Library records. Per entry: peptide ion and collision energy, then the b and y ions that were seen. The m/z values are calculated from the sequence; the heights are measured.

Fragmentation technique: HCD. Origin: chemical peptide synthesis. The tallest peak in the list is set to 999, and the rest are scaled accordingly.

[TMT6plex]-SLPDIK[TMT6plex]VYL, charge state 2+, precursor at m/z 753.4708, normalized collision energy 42
[
- 295.17 -- 20 (y2+)
- 317.20 -- 999 (b1+)
- 430.29 -- 519 (b2+)
- 556.86 -- 270 (b6++)
- 606.39 -- 90 (b7++)
- 642.37 -- 569 (b4+)
- 687.92 -- 30 (b8++)
- 751.49 -- 130 (y4+)
- 755.45 -- 100 (b5+)
- 864.58 -- 110 (y5+)
- 979.60 -- 20 (y6+)
- 1076.66 -- 130 (y7+)
- 1189.74 -- 30 (y8+)
]

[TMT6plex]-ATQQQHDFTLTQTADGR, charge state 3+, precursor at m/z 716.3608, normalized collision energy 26
[
- 175.12 -- 20 (y1+)
- 232.14 -- 470 (y2+)
- 301.21 -- 20 (b1+)
- 347.17 -- 40 (y3+)
- 402.26 -- 30 (b2+)
- 418.20 -- 60 (y4+)
- 462.25 -- 290 (b6++)
- 519.25 -- 150 (y5+)
- 519.76 -- 999 (b7++)
- 530.31 -- 100 (b3+)
- 593.30 -- 400 (b8++)
- 643.82 -- 300 (b9++)
- 647.31 -- 140 (y6+)
- 658.37 -- 160 (b4+)
- 681.33 -- 220 (y12++)
- 700.36 -- 170 (b10++)
- 745.36 -- 20 (y13++)
- 748.36 -- 380 (y7+)
- 750.89 -- 90 (b11++)
- 786.43 -- 360 (b5+)
- 814.92 -- 80 (b12++)
- 861.44 -- 230 (y8+)
- 865.44 -- 50 (b13++)
- 900.96 -- 20 (b14++)
- 923.49 -- 20 (b6+)
- 923.94 -- 10 (y16++)
- 958.47 -- 290 (b15++)
- 962.49 -- 300 (y9+)
- 1038.52 -- 20 (b7+)
- 1109.56 -- 280 (y10+)
- 1224.59 -- 280 (y11+)
- 1361.64 -- 70 (y12+)
]

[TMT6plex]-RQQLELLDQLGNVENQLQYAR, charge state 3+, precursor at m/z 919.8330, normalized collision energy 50
[
- 175.12 -- 509 (y1+)
- 193.64 -- 40 (b1++)
- 246.16 -- 120 (y2+)
- 257.67 -- 100 (b2++)
- 321.70 -- 280 (b3++)
- 378.24 -- 130 (b4++)
- 386.27 -- 260 (b1+)
- 409.22 -- 120 (y3+)
- 442.76 -- 999 (b5++)
- 499.30 -- 240 (b6++)
- 514.33 -- 300 (b2+)
- 537.28 -- 100 (y4+)
- 555.85 -- 80 (b7++)
- 613.36 -- 410 (b8++)
- 642.39 -- 150 (b3+)
- 650.36 -- 90 (y5+)
- 677.39 -- 50 (b9++)
- 755.47 -- 100 (b4+)
- 778.42 -- 60 (y6+)
- 884.52 -- 529 (b5+)
- 892.46 -- 100 (y7+)
- 997.60 -- 150 (b6+)
- 1021.51 -- 80 (y8+)
- 1110.68 -- 40 (b7+)
- 1120.57 -- 20 (y9+)
- 1225.71 -- 240 (b8+)
- 1291.64 -- 40 (y11+)
- 1353.77 -- 20 (b9+)
]

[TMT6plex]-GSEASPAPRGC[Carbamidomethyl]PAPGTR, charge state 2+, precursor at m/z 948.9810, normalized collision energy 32
[
- 175.12 -- 759 (y1+)
- 276.17 -- 40 (y2+)
- 287.19 -- 160 (b1+)
- 333.19 -- 40 (y3+)
- 374.22 -- 180 (b2+)
- 430.24 -- 480 (y4+)
- 501.28 -- 40 (y5+)
- 503.27 -- 589 (b3+)
- 534.77 -- 80 (y10++)
- 541.79 -- 40 (b9++)
- 570.30 -- 30 (b10++)
- 574.30 -- 519 (b4+)
- 598.33 -- 400 (y6+)
- 618.82 -- 310 (y12++)
- 650.32 -- 60 (b11++)
- 661.34 -- 829 (b5+)
- 662.33 -- 300 (y13++)
- 697.85 -- 999 (y14++)
- 698.85 -- 60 (b12++)
- 734.36 -- 290 (b13++)
- 758.39 -- 130 (b6+)
- 762.37 -- 80 (y15++)
- 782.89 -- 40 (b14++)
- 805.89 -- 80 (y16++)
- 811.40 -- 120 (b15++)
- 815.38 -- 440 (y8+)
- 829.43 -- 599 (b7+)
- 861.93 -- 410 (b16++)
- 926.48 -- 100 (b8+)
- 1068.54 -- 140 (y10+)
- 1082.58 -- 200 (b9+)
- 1139.57 -- 80 (y11+)
- 1236.63 -- 120 (y12+)
- 1299.63 -- 70 (b11+)
- 1323.66 -- 30 (y13+)
- 1394.70 -- 90 (y14+)
- 1467.72 -- 250 (b13+)
- 1621.80 -- 40 (b15+)
- 1722.84 -- 380 (b16+)
]

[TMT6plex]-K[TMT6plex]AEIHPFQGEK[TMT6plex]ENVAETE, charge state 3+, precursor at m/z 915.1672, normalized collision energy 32
[
- 148.06 -- 40 (y1+)
- 249.11 -- 80 (y2+)
- 394.26 -- 260 (b3++)
- 450.80 -- 260 (b4++)
- 519.33 -- 999 (b5++)
- 567.86 -- 90 (b6++)
- 587.43 -- 70 (b1+)
- 641.39 -- 160 (b7++)
- 658.47 -- 30 (b2+)
- 705.42 -- 160 (b8++)
- 731.86 -- 10 (y11++)
- 733.93 -- 30 (b9++)
- 787.51 -- 350 (b3+)
- 798.45 -- 60 (b10++)
- 853.93 -- 160 (y13++)
- 900.59 -- 270 (b4+)
- 922.45 -- 30 (y14++)
- 977.08 -- 20 (b11++)
- 979.00 -- 30 (y15++)
- 1037.65 -- 420 (b5+)
- 1041.60 -- 20 (b12++)
- 1098.62 -- 60 (b13++)
- 1148.16 -- 20 (b14++)
- 1183.68 -- 30 (b15++)
- 1248.20 -- 20 (b16++)
- 1277.64 -- 20 (y9+)
- 1334.66 -- 90 (y10+)
- 1462.72 -- 30 (y11+)
- 1609.79 -- 20 (y12+)
- 1706.84 -- 60 (y13+)
]

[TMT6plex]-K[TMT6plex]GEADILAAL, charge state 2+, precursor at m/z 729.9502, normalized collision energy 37
[
- 132.10 -- 20 (y1+)
- 203.14 -- 30 (y2+)
- 480.28 -- 999 (b5++)
- 536.82 -- 350 (b6++)
- 593.37 -- 270 (b7++)
- 628.88 -- 130 (b8++)
- 664.40 -- 20 (b9++)
- 959.56 -- 50 (b5+)
- 1072.64 -- 20 (b6+)
]

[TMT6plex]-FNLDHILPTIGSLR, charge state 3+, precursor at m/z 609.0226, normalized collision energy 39
[
- 175.12 -- 160 (y1+)
- 288.20 -- 10 (y2+)
- 372.22 -- 60 (y7++)
- 375.24 -- 50 (y3+)
- 377.24 -- 30 (b1+)
- 428.73 -- 999 (b5++)
- 432.26 -- 50 (y4+)
- 485.27 -- 90 (b6++)
- 491.28 -- 60 (b2+)
- 541.81 -- 20 (b7++)
- 545.34 -- 60 (y5+)
- 604.37 -- 50 (b3+)
- 611.35 -- 20 (y11++)
- 646.39 -- 70 (y6+)
- 719.39 -- 749 (b4+)
- 743.44 -- 669 (y7+)
- 856.53 -- 230 (y8+)
- 969.61 -- 50 (y9+)
]

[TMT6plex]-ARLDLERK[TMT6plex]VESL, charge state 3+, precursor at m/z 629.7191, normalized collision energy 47
[
- 132.10 -- 250 (y1+)
- 219.13 -- 260 (y2+)
- 229.16 -- 240 (b2++)
- 301.21 -- 360 (b1+)
- 343.21 -- 999 (b4++)
- 348.18 -- 10 (y3+)
- 399.76 -- 30 (b5++)
- 457.31 -- 310 (b2+)
- 464.28 -- 110 (b6++)
- 480.81 -- 140 (y6++)
- 542.33 -- 210 (b7++)
- 545.33 -- 440 (y7++)
- 570.39 -- 110 (b3+)
- 601.87 -- 320 (y8++)
- 659.38 -- 60 (y9++)
- 685.42 -- 599 (b4+)
- 715.92 -- 40 (y10++)
- 798.50 -- 50 (b5+)
- 804.50 -- 100 (y5+)
- 927.55 -- 140 (b6+)
- 1083.65 -- 140 (b7+)
- 1089.65 -- 40 (y7+)
- 1202.73 -- 30 (y8+)
]

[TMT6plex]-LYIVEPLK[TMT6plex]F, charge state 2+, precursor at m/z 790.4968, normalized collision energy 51
[
- 343.25 -- 989 (b1+)
- 506.32 -- 999 (b2+)
- 523.34 -- 130 (y2+)
- 619.40 -- 380 (b3+)
- 636.43 -- 40 (y3+)
- 718.47 -- 90 (b4+)
- 733.48 -- 110 (y4+)
- 847.51 -- 40 (b5+)
- 862.52 -- 10 (y5+)
]

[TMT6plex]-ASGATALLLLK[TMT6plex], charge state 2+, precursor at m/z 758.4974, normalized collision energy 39
[
- 301.21 -- 440 (b1+)
- 376.28 -- 909 (y1+)
- 388.24 -- 250 (b2+)
- 445.26 -- 210 (b3+)
- 489.36 -- 709 (y2+)
- 516.30 -- 390 (b4+)
- 602.44 -- 529 (y3+)
- 617.35 -- 390 (b5+)
- 688.38 -- 799 (b6+)
- 715.53 -- 390 (y4+)
- 801.47 -- 999 (b7+)
- 828.61 -- 210 (y5+)
- 899.65 -- 180 (y6+)
- 914.55 -- 879 (b8+)
- 1000.70 -- 90 (y7+)
- 1027.63 -- 509 (b9+)
- 1071.73 -- 50 (y8+)
- 1128.76 -- 110 (y9+)
- 1140.72 -- 180 (b10+)
- 1215.79 -- 160 (y10+)
]